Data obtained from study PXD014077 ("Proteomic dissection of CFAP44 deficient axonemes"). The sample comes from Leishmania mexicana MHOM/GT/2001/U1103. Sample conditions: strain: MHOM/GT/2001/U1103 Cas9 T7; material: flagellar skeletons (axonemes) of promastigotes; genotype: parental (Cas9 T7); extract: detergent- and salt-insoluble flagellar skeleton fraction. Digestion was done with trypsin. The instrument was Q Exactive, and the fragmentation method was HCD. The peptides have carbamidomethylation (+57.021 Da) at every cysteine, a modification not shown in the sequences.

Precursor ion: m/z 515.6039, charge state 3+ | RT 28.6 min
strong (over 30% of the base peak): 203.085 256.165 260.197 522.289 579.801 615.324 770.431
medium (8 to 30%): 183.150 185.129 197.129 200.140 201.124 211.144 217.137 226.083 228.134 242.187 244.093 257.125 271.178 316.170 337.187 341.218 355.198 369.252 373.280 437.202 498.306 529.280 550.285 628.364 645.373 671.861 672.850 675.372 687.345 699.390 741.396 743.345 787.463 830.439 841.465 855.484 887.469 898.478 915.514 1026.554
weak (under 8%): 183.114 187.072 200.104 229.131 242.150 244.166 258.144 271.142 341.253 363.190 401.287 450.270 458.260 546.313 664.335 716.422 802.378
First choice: AMLADGAGAAAVSQRR (prob. 99%)
Modifications: none
Precursor error: +0.6 ppm
Share of listed intensity explained: 48%
Backbone bonds with an ion: 9 of 15
Protein: EF-hand domain-containing protein (LMXM_11_0810, E9ANM5)
Position in protein: 844-859
Taxon: Leishmania mexicana
Precursor neutral mass: 1543.790 Da
Peaks accounted for: 185.129 = internal LA; 187.072 = internal AD; 200.104 = internal AGA; 203.085 = b2; 242.150 = internal AAV; 244.093 = internal ADG; 257.125 = internal GAGA; 258.144 = internal AVS; 271.142 = internal AGAA; 316.170 = b3; 458.260 = y9++; 522.289 = y11++; 529.280 = y4-NH3; 546.313 = y4; 579.801 = y12++; 615.324 = y13++; 628.364 = y5-NH3; 645.373 = y5; 671.861 = y14++; 699.390 = y6-NH3; 716.422 = y6; 770.431 = y7-NH3; 787.463 = y7; 841.465 = y8-NH3; 898.478 = y9-NH3; 915.514 = y9; 1026.554 = y11-NH3